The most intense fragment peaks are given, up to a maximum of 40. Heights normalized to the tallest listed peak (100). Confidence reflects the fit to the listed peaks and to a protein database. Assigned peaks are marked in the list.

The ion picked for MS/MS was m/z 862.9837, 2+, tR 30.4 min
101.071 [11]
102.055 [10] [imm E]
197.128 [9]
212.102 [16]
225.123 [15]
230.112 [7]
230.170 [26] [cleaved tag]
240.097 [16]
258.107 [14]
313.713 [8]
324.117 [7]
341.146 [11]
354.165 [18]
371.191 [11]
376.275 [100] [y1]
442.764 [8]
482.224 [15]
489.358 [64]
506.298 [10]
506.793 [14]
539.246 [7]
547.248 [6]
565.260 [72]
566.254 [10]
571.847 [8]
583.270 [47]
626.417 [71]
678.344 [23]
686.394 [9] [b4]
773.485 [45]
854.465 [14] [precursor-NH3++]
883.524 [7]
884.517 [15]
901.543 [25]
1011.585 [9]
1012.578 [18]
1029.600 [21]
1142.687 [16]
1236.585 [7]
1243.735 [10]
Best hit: [TMT6plex]-EDLVYNIIC[Carbamidomethyl]K[TMT6plex] (confidence 0.50)
Measured neutral mass: 1723.953 Da

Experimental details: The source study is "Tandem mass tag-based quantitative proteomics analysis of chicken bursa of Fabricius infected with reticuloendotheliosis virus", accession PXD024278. The sample was sourced from Gallus gallus. Recorded for this sample: strain: specific-pathogen-free chicken; material: bursa of Fabricius; fraction: 5. Proteins were cut into peptides with trypsin. Instrument: Q Exactive Plus, HCD.